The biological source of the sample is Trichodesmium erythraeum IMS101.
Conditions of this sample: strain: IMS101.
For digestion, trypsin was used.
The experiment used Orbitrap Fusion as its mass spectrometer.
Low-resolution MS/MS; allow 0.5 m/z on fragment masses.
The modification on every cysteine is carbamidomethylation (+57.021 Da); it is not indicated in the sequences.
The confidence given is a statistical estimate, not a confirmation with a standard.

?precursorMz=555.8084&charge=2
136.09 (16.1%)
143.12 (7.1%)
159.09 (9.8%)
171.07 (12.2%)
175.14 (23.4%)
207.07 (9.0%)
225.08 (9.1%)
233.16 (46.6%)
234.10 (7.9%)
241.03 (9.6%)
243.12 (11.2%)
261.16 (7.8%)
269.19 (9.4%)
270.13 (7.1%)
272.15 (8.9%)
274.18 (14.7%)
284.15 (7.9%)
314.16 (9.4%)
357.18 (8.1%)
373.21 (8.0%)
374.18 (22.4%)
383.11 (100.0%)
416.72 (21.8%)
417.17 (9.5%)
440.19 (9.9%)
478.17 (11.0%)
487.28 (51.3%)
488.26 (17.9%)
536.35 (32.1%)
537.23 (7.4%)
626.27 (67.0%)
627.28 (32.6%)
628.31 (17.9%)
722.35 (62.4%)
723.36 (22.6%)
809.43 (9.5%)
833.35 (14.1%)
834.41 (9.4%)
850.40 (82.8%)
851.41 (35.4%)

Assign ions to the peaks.
m/z 136.09: Y immonium
m/z 159.09: W immonium
m/z 175.14: y1
m/z 233.16: a2
m/z 243.12: b2-18
m/z 261.16: b2
m/z 274.18: y2
m/z 373.21: y3
m/z 536.35: y4
m/z 537.23: y4 iso1
m/z 722.35: y5
m/z 723.36: y5 iso1
m/z 809.43: a6
m/z 850.40: y6
m/z 851.41: y6 iso1

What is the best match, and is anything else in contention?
{"FIQWYVVR": "confident, 99%"}

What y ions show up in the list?
y1, y2, y3, y4, y5 and y6.

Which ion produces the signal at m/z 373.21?
Ion y3 is the peak at m/z 373.21: the last 3 residues (VVR), charge 1+.

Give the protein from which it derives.
Chlororespiratory reduction protein 7 (Tery_3543, Q10YP4), residues 75 to 82.

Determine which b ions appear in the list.
b2.